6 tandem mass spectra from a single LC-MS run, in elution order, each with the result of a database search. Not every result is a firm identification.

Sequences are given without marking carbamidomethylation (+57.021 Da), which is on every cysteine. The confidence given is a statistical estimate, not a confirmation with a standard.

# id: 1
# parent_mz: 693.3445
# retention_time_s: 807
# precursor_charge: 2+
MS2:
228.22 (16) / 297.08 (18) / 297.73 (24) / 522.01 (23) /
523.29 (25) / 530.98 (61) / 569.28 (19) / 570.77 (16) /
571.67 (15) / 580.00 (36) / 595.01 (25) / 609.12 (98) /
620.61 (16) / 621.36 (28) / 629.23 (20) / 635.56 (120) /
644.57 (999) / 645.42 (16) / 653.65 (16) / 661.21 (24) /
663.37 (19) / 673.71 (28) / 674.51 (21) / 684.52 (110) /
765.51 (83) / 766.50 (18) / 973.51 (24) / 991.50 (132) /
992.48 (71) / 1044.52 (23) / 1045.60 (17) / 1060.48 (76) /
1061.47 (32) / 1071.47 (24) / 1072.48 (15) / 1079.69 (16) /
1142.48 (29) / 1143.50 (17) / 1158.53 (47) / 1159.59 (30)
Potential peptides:
1. VKS[Phospho]PEPVTSHPK - 0.99
Calculated monoisotopic mass: 1384.6752 Da
Bonds covered: 5 of 11
Protein match: Titin (Ttn, A2ASS6)
Taxon: Mus musculus
Residues the ladder does not order: V1-K2, P4-E5, P6-V7, T8-H10, P11-K12
Matched peaks:
ion	m/z
y5	569.28
y7	765.51
y9	991.50
y10	1158.53
y10++	580.00
b5	621.36
b10	1142.48
y9-H2O	973.51
y10-H3PO4	1060.48
y10-H3PO4++	530.98
y11-H3PO4++	595.01
b3-H3PO4	297.08
b5-H3PO4	523.29
b10-H3PO4	1044.52
precursor-H3PO4++	644.57
precursor-H2O++	684.52
y7 13C	766.50
y9 13C	992.48
b10-H3PO4 13C	1045.60
y10-H3PO4 13C	1061.47
b10 13C	1143.50
y10 13C	1159.59

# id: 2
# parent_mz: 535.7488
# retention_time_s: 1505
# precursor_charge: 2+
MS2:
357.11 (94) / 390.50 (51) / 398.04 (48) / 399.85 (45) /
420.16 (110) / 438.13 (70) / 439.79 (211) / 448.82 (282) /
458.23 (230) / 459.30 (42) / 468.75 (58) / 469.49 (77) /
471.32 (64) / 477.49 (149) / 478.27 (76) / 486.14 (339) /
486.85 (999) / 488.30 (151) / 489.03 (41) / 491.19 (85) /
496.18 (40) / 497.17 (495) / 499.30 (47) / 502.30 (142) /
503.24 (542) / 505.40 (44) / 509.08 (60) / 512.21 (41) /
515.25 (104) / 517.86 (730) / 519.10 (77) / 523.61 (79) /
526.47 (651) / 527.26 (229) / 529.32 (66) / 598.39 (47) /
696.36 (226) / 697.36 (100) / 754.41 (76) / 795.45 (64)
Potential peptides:
1. SSTVS[Phospho]APVSR - 0.99
Calculated monoisotopic mass: 1069.4805 Da
Bonds covered: 5 of 9
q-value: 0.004
Protein match: Unconventional myosin-XVIIIa (Myo18a, A0A4Y5WWJ7)
Taxon: Mus musculus
Residues the ladder does not order: P7-R10
Matched peaks:
ion	m/z
y4	458.23
y5	529.32
y6	696.36
y7	795.45
y8++	448.82
y5-NH3	512.21
y6-H3PO4	598.39
b4-H2O	357.11
b6-H3PO4	515.25
precursor-H3PO4++	486.85
precursor-H2O++	526.47
y4 13C	459.30

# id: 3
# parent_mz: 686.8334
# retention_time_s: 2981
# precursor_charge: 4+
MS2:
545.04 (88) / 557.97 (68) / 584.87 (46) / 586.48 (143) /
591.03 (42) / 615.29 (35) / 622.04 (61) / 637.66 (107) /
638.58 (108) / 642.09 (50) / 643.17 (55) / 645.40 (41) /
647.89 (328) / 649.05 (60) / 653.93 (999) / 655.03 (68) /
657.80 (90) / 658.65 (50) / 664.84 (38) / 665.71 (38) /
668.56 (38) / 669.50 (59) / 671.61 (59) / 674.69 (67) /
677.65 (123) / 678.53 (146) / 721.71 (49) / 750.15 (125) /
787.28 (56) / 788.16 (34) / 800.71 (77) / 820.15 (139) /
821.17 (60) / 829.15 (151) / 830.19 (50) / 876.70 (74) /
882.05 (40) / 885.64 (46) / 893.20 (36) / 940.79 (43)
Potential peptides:
1. SHSS[Phospho]PASLQLGTGAGAAGGPAQQHAHLR - 0.50
2. S[Phospho]HSSPASLQLGTGAGAAGGPAQQHAHLR - 0.15
3. SHSSPAS[Phospho]LQLGTGAGAAGGPAQQHAHLR - 0.15
4. SHS[Phospho]SPASLQLGTGAGAAGGPAQQHAHLR - 0.10
The site of the modification is ambiguous.
Protein match: WW domain-containing transcription regulator protein 1 (Wwtr1, Q9EPK5)
Taxon: Mus musculus
Matched peaks (best match):
ion	m/z
y11++	586.48
y16++	750.15
y18++	829.15
b10++	545.04
y18-H2O++ or b26+++	820.15

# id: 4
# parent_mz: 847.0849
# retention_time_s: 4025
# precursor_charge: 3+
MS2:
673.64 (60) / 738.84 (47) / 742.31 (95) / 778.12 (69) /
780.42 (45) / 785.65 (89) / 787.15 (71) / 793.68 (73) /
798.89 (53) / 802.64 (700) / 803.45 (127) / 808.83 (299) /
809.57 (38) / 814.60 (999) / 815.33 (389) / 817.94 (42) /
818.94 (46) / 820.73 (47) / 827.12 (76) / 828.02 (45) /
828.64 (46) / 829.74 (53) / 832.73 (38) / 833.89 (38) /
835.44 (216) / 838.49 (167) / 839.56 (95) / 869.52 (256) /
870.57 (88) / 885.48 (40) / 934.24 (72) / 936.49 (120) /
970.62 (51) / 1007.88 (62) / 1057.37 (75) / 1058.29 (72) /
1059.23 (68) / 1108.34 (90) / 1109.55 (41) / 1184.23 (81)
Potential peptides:
1. [Acetyl]-ALVTVSRS[Phospho]PPASGHSTPVGPTQDR - 0.35
2. [Acetyl]-ALVTVS[Phospho]RSPPASGHSTPVGPTQDR - 0.25
3. [Acetyl]-ALVT[Phospho]VSRSPPASGHSTPVGPTQDR - 0.20
4. [Acetyl]-ALVTVSRSPPAS[Phospho]GHSTPVGPTQDR - 0.05
The site of the modification is ambiguous.
Protein match: Protein phosphatase Slingshot homolog 3 (Ssh3, Q8K330)
Taxon: Mus musculus
Matched peaks (best match):
ion	m/z
y8	869.52
y9	970.62
y16++	802.64
b8	936.49
b14++	742.31
b15++	785.65
b18++	934.24
b8-H3PO4	838.49
b16-H3PO4++	787.15
b17-H3PO4++	835.44
precursor-H3PO4+++	814.60
b8-H3PO4 13C	839.56
y8 13C	870.57

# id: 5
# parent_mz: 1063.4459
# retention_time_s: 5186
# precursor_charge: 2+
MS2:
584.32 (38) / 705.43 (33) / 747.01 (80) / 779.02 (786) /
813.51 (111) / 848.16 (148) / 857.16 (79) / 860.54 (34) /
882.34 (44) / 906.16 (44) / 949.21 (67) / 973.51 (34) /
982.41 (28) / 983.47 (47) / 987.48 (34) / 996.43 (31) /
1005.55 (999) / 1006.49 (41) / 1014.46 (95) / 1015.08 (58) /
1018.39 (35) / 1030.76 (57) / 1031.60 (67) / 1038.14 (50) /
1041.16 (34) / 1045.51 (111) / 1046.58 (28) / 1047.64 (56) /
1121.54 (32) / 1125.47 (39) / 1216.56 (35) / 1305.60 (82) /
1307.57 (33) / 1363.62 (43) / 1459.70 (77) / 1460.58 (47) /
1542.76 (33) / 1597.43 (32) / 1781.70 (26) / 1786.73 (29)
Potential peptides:
1. DLSSS[Phospho]PPGPYGQEM[Oxidation]YVFR - 0.85
Calculated monoisotopic mass: 2124.8864 Da
Bonds covered: 8 of 17
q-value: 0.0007
Protein match: 5'-AMP-activated protein kinase subunit beta-2 (Prkab2, Q6PAM0)
Taxon: Mus musculus
Residues the ladder does not order: L2-S3, S4-S5, P7-G8, P9-Y10, G11-Q12, E13-M14, Y15-R18
Matched peaks:
ion	m/z
y4	584.32
y6	860.54
y8	1045.51
y10	1305.60
y12	1459.70
y13++	779.02
y15++	906.16
y17++	1005.55
b14	1542.76
y14-H3PO4++	813.51
y15-H3PO4++	857.16
b10-H3PO4	983.47
b16-H2O	1786.73
precursor-H3PO4++	1014.46
y8 13C	1046.58
y12 13C	1460.58

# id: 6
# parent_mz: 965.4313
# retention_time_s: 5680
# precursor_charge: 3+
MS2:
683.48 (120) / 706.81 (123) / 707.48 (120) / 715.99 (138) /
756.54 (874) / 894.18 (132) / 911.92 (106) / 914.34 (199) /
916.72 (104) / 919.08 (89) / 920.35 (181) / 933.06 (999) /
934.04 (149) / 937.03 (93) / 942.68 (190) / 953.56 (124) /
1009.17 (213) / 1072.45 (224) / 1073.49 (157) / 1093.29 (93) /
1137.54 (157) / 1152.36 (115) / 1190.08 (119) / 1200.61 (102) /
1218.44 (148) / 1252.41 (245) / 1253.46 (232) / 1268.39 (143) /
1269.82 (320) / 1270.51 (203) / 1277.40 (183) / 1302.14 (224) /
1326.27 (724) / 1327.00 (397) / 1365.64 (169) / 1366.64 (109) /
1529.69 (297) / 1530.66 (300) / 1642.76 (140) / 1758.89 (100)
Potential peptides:
1. [Gln->pyro-Glu]-QASQFHQYVQETVIDS[Phospho]PEEEELPK - 0.90
Calculated monoisotopic mass: 2893.2695 Da
Bonds covered: 8 of 23
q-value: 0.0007
Protein match: Xin actin-binding repeat-containing protein 2 (Xirp2, Q4U4S6)
Taxon: Mus musculus
Residues the ladder does not order: Q1-V9, E11-T12, S16-E21, P23-K24
Matched peaks:
ion	m/z
y9	1137.54
y10	1252.41
y11	1365.64
y11++	683.48
y15++	911.92
b9	1072.45
b10	1200.61
b12++	715.99
b13	1529.69
b14	1642.76
b21++	1269.82
b22++	1326.27
b12-H2O++	706.81
b13-H2O++	756.54
b22-H3PO4++	1277.40
precursor-H3PO4+++	933.06
b9 13C	1073.49
y10 13C	1253.46
b13 13C	1530.66

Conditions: Sample organism: Mus musculus. Sample details: material: heart; extract: phosphopeptide enrichment (Fe-IMAC); method: LTQ Orbitrap Velos, CID ion trap MS/MS. Digestion: trypsin. Fragmentation was carried out by CID. Fragments were measured at unit resolution, so match them within 0.5 m/z.